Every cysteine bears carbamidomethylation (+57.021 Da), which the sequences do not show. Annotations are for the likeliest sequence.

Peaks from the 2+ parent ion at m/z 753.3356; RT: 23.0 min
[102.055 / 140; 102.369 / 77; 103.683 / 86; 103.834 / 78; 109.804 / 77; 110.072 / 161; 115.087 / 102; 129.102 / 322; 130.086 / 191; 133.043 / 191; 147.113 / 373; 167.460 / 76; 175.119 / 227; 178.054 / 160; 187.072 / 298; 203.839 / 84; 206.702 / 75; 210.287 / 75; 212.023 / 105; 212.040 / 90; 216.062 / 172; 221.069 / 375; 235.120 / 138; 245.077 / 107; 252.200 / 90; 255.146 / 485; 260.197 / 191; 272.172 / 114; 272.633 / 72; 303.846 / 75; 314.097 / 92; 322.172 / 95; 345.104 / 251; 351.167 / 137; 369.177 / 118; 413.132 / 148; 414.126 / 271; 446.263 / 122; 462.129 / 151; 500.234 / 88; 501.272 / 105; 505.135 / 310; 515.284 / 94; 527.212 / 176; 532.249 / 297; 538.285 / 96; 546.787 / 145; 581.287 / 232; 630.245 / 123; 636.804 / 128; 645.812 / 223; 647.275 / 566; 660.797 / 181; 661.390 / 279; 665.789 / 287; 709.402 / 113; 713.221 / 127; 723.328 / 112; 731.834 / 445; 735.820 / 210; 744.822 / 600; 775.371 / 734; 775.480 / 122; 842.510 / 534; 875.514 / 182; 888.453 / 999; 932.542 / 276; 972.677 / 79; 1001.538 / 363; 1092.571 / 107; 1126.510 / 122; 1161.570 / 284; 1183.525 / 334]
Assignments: 175.119 is y1, 532.249 is y4, 647.275 is y5, 775.371 is y6, 888.453 is y7, 1001.538 is y8, 501.272 is y8++, 1161.570 is y9, 581.287 is y9++, 645.812 is y10++, 216.062 is b2, 345.104 is b3, 505.135 is b4, 630.245 is y5-NH3, 636.804 is y10-H2O++, 744.822 is precursor-NH3++, 102.055 is E immonium, 133.043 is C(cam) immonium
Likeliest peptide: (carb)-GDECILKDNNER (favoured)
Measured neutral mass: 1504.657 Da

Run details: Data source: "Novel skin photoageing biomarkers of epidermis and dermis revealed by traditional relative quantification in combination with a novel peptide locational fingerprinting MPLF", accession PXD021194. The sample originates from Homo sapiens. Protein cleavage by trypsin. Spectra were acquired by HCD fragmentation; the instrument was Q Exactive.